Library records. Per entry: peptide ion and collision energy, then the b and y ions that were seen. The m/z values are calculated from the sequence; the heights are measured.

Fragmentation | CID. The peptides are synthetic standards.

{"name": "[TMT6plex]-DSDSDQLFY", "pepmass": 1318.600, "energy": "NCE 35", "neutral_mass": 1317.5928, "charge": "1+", "peak_list": [[432.229,2,"b2"],[547.256,29,"b3"],[634.288,5,"b4"],[749.315,93,"b5"],[877.374,58,"b6"],[974.410,1,"y8"],[990.458,83,"b7"],[1137.526,100,"b8"]]}

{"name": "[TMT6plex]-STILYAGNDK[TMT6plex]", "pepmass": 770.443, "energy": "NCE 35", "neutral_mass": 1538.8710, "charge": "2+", "peak_list": [[317.202,32,"b1"],[376.276,74,"y1"],[418.250,32,"b2"],[491.303,6,"y2"],[531.334,62,"b3"],[561.821,3,"y8^2"],[605.346,9,"y3"],[612.345,4,"y9^2"],[644.418,85,"b4"],[662.367,63,"y4"],[733.404,69,"y5"],[807.481,63,"b5"],[878.518,36,"b6"],[896.468,100,"y6"],[935.540,8,"b7"],[1009.552,68,"y7"],[1049.583,10,"b8"],[1122.636,12,"y8"],[1164.610,78,"b9"],[1223.683,47,"y9"]]}

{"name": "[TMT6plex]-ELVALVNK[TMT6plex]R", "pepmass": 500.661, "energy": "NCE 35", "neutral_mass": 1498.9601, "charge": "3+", "peak_list": [[175.119,19,"y1"],[266.692,4,"y2^2"],[323.714,5,"y3^2"],[359.213,23,"b1"],[373.248,6,"y4^2"],[429.790,7,"y5^2"],[465.308,10,"y6^2"],[472.297,43,"b2"],[514.843,28,"y7^2"],[532.377,2,"y2"],[571.365,100,"b3"],[642.402,81,"b4"],[646.420,9,"y3"],[663.431,77,"b8^2"],[745.488,6,"y4"],[755.486,63,"b5"],[854.555,10,"b6"],[858.572,4,"y5"],[929.609,8,"y6"],[968.598,4,"b7"],[1028.678,1,"y7"]]}

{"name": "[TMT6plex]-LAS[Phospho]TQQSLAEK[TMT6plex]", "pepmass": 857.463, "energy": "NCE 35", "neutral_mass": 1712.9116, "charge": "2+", "peak_list": [[343.254,34,"b1"],[376.276,55,"y1"],[414.291,42,"b2"],[505.318,30,"y2"],[516.798,1,"y7^2"],[576.355,45,"y3"],[581.290,1,"b3"],[682.337,2,"b4"],[689.440,26,"y4"],[776.472,64,"y5"],[904.530,30,"y6"],[938.455,22,"b6"],[1025.487,2,"b7"],[1032.589,19,"y7"],[1133.636,100,"y8"],[1138.571,4,"b8"],[1209.608,16,"b9"],[1300.635,20,"y9"],[1338.650,25,"b10"],[1371.672,12,"y10"]]}

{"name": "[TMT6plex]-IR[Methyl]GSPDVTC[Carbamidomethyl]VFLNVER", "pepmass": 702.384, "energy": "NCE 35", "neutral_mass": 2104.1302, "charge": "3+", "peak_list": [[304.162,2,"y2"],[315.682,3,"y5^2"],[329.216,2,"b4^2"],[343.254,2,"b1"],[377.742,1,"b5^2"],[403.230,3,"y3"],[435.256,100,"b6^2"],[484.790,8,"b7^2"],[513.371,8,"b2"],[517.273,17,"y4"],[518.766,6,"y8^2"],[535.314,18,"b8^2"],[570.393,20,"b3"],[615.329,38,"b9^2"],[630.357,24,"y5"],[657.424,2,"b4"],[664.863,34,"b10^2"],[724.864,3,"y12^2"],[738.398,25,"b11^2"],[777.425,56,"y6"],[794.940,11,"b12^2"],[851.961,15,"b13^2"],[869.504,10,"b6"],[876.494,24,"y7"],[901.495,6,"b14^2"],[966.017,13,"b15^2"],[968.573,9,"b7"],[1036.524,17,"y8"],[1069.620,5,"b8"],[1137.572,9,"y9"],[1236.641,17,"y10"],[1328.719,2,"b10"]]}

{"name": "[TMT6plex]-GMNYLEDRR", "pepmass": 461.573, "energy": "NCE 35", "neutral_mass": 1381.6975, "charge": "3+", "peak_list": [[166.114,100,"y2^2"],[175.119,21,"y1"],[223.627,25,"y3^2"],[287.192,2,"b1"],[288.148,4,"y4^2"],[331.220,8,"y2"],[344.690,5,"y5^2"],[418.232,12,"b2"],[426.222,6,"y6^2"],[446.247,12,"y3"],[483.244,2,"y7^2"],[532.275,44,"b3"],[548.764,2,"y8^2"],[575.290,8,"y4"],[604.800,27,"b8^2"],[688.374,2,"y5"],[695.338,40,"b4"],[808.422,6,"b5"],[851.437,1,"y6"],[937.465,14,"b6"],[1052.492,54,"b7"]]}

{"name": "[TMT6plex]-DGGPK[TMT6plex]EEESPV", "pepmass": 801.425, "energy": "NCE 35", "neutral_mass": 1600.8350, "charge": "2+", "peak_list": [[345.197,23,"b1"],[402.219,3,"b2"],[457.279,6,"b5^2"],[459.240,3,"b3"],[521.800,17,"b6^2"],[572.308,7,"y8^2"],[586.322,29,"b7^2"],[650.843,71,"b8^2"],[694.359,100,"b9^2"],[742.885,11,"b10^2"],[913.551,3,"b5"],[1042.593,3,"b6"],[1143.609,7,"y8"],[1171.636,3,"b7"],[1200.631,3,"y9"],[1257.652,33,"y10"],[1300.678,4,"b8"],[1387.711,6,"b9"]]}

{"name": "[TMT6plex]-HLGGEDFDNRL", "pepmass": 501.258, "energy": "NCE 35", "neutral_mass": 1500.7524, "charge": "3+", "peak_list": [[240.660,7,"b2^2"],[269.171,22,"b3^2"],[288.203,3,"y2"],[297.682,16,"b4^2"],[332.674,13,"y5^2"],[362.203,50,"b5^2"],[367.229,50,"b1"],[390.188,5,"y6^2"],[402.246,72,"y3"],[419.716,96,"b6^2"],[454.709,1,"y7^2"],[480.313,46,"b2"],[483.220,10,"y8^2"],[493.251,13,"b7^2"],[517.273,52,"y4"],[537.335,16,"b3"],[550.764,100,"b8^2"],[568.273,16,"y10^2"],[594.356,12,"b4"],[607.786,3,"b9^2"],[664.341,52,"y5"],[685.836,2,"b10^2"],[723.399,15,"b5"],[779.368,40,"y6"],[838.426,10,"b6"],[908.411,3,"y7"],[965.432,6,"y8"],[1022.454,5,"y9"]]}

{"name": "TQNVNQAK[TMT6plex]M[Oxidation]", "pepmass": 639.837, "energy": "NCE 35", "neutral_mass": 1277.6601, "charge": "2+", "peak_list": [[230.114,20,"b2"],[344.156,14,"b3"],[418.729,10,"y5^2"],[443.225,34,"b4"],[468.263,2,"y6^2"],[523.311,58,"y2"],[525.284,52,"y7^2"],[557.268,100,"b5"],[589.313,6,"y8^2"],[594.348,64,"y3"],[685.326,16,"b6"],[722.407,34,"y4"],[756.363,14,"b7"],[836.450,93,"y5"],[935.518,18,"y6"],[1049.561,38,"y7"],[1113.621,6,"b8"]]}

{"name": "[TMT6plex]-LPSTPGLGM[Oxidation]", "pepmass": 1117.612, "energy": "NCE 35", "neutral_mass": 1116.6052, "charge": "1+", "peak_list": [[343.254,11,"b1"],[440.307,3,"b2"],[490.233,48,"y5"],[527.339,14,"b3"],[591.281,9,"y6"],[628.387,82,"b4"],[775.365,100,"y8"],[782.461,8,"b6"],[895.545,51,"b7"],[952.567,34,"b8"]]}

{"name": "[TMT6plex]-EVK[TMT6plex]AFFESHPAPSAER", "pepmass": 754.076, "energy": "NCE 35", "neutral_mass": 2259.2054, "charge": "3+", "peak_list": [[359.213,3,"b1"],[408.273,3,"b3^2"],[432.720,1,"y8^2"],[443.792,7,"b4^2"],[458.281,2,"b2"],[462.231,1,"y4"],[476.236,1,"y9^2"],[517.326,13,"b5^2"],[559.283,12,"y5"],[590.860,16,"b6^2"],[630.321,6,"y6"],[655.381,32,"b7^2"],[698.897,45,"b8^2"],[727.373,100,"y7"],[767.427,27,"b9^2"],[815.539,5,"b3"],[851.472,15,"b11^2"],[864.432,8,"y8"],[886.576,3,"b4"],[901.973,4,"y14^2"],[951.464,23,"y9"],[979.033,1,"b14^2"],[1033.645,4,"b5"],[1043.554,14,"b15^2"],[1080.507,5,"y10"],[1180.713,2,"b6"],[1227.575,4,"y11"],[1309.756,7,"b7"],[1374.644,1,"y12"],[1396.788,5,"b8"],[1445.681,1,"y13"],[1533.847,2,"b9"]]}